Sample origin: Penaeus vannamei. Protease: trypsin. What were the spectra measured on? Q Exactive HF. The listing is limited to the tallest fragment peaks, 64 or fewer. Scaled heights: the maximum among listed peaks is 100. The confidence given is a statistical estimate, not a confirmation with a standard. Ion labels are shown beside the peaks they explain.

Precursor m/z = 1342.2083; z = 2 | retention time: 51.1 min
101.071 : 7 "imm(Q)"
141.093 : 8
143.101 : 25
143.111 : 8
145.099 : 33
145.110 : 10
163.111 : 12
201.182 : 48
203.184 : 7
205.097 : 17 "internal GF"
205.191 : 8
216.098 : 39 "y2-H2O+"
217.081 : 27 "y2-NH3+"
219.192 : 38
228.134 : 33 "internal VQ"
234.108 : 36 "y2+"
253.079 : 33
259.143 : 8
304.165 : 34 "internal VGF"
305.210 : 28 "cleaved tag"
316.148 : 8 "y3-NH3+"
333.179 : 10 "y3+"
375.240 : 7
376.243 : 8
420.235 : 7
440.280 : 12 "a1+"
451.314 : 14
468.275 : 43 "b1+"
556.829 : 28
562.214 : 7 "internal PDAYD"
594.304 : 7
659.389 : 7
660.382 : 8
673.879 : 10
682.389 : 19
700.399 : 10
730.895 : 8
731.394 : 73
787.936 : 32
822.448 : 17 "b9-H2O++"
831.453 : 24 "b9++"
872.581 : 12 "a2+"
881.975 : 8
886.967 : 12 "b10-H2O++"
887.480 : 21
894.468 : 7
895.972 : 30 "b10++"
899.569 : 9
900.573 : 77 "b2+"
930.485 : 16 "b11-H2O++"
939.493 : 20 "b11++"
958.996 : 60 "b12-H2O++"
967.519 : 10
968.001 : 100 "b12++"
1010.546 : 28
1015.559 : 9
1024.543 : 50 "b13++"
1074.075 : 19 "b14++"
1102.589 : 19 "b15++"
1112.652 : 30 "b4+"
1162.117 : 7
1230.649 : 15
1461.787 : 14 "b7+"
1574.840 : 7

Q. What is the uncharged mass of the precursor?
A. It is 2682.402 Da, since (m/z − 1.00728) × 2 gives that value.

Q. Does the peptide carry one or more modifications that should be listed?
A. Yes, this peptide has an iTRAQ 8-plex tag on the N-terminus and an iTRAQ 8-plex tag on K2.

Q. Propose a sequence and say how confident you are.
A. [+304.2054]-YK[+304.2054]PDAYDLSESGLVGFVQS (0.99)

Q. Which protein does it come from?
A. Protein disulfide-isomerase (C7M84_022855, A0A423U5I3), residues 358 to 376; number of other genes with the same peptide: 1.